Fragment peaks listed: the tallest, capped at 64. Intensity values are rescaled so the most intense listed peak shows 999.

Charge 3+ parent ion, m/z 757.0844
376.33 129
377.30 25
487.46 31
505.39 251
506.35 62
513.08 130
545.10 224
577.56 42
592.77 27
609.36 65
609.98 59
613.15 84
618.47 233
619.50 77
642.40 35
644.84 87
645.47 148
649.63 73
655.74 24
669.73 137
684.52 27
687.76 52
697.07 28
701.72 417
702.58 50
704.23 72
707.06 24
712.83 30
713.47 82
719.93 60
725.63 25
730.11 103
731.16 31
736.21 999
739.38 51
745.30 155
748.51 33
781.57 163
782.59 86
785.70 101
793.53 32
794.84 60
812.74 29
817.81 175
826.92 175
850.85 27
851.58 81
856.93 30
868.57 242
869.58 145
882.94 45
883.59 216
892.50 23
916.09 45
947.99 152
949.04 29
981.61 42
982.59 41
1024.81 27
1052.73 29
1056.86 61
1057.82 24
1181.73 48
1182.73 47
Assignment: [TMT6plex]-RLPVM[Oxidation]MDEALSYLEK[TMT6plex], low; or [TMT6plex]-RLPVMM[Oxidation]DEALSYLEK[TMT6plex], very low
Same sequence; the site is what is uncertain.
Source protein: Dolichyl-phosphate beta-glucosyltransferase (ALG5, Q9Y673)
Species: Homo sapiens
Neutral mass: 2268.231 Da
Peak annotations, taking the likeliest candidate: y(1) (376.33); y(2) (505.39); y(3) (618.47); y(4) (781.57); y(5) (868.57); y(6) (981.61); y(7) (1052.73); y(8) (1181.73); b(7)++ (545.10); b(8)++ (609.36); b(9)++ (644.84); b(10)++ (701.72); b(11)++ (745.30); b(12)++ (826.92); b(14)++ (947.99); y(5)-NH3 (851.58); b(11)-H2O++ (736.21); y(1) M+1 (377.30); y(2) M+1 (506.35); y(3) M+1 (619.50); y(4) M+1 (782.59); y(5) M+1 (869.58)

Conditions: organism=Homo sapiens. Conditions of this sample: run type: fraction series; strain: Jurkat; material: cells; health: T-cell acute lymphoblastic leukemia cell line; time: 4 hours; tmt channels: vehicle (DMSO) x3, ALV1 1 µM, ALV2 1 µM; fraction: 8. Protein cleavage by trypsin. The measurements used Orbitrap Fusion Lumos as the mass spectrometer and CID for fragmentation. Fragments were measured at unit resolution, so match them within 0.5 m/z.